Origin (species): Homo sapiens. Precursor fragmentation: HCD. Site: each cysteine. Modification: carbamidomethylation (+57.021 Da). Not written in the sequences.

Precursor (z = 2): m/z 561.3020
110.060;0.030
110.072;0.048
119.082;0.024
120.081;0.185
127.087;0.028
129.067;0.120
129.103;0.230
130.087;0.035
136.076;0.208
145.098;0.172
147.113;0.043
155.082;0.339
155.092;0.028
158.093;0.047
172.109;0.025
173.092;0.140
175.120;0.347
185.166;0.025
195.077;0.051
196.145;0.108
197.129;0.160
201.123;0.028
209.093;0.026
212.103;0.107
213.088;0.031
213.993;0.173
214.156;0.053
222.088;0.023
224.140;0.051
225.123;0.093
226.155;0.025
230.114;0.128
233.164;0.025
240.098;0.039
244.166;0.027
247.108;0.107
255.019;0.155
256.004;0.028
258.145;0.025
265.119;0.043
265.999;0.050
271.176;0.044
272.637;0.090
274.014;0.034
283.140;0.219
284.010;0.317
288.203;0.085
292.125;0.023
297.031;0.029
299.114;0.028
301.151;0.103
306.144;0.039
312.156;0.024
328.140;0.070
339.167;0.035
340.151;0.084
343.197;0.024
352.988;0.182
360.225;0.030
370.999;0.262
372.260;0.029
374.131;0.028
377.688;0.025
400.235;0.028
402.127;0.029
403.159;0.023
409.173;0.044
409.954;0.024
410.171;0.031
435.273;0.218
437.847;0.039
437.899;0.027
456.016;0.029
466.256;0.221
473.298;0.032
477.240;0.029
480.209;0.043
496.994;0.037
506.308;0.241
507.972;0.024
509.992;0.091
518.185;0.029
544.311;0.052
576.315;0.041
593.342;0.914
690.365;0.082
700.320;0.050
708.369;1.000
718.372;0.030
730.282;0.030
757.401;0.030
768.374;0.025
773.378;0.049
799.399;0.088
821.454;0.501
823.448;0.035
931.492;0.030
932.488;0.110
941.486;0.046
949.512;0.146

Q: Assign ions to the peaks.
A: {"175.120": "y1 +R", "288.203": "y2 +I", "435.273": "y3 +F", "506.308": "y4 +A", "593.342": "y5 +S", "708.369": "y6 +D", "821.454": "y7 +L", "949.512": "y8 +Q", "173.092": "b2 +AT", "301.151": "b3 +Q", "158.093": "y1-NH3", "271.176": "y2-NH3", "576.315": "y5-NH3", "690.365": "y6-H2O", "931.492": "y8-H2O", "932.488": "y8-NH3", "466.256": "y8-H2O++", "155.082": "b2-H2O", "283.140": "b3-H2O", "145.098": "a2", "212.103": "internal TQ-H2O", "230.114": "internal TQ", "306.144": "internal SAF", "343.197": "internal TQL", "120.081": "F immonium"}

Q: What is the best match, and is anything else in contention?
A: ATQLDSAFIR
Assignment confidence: 99%
Alternative assignments: none

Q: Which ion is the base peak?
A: The ion at m/z 708.369 is y6, corresponding to the last 6 residues (DSAFIR), charge 1+.

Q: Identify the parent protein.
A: Aldehyde dehydrogenase family 3 member B1 (ALDH3B1, P43353), residues 92 to 101.

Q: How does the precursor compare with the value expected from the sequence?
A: Calculation gives m/z 561.3011, hence an error of +1.6 ppm.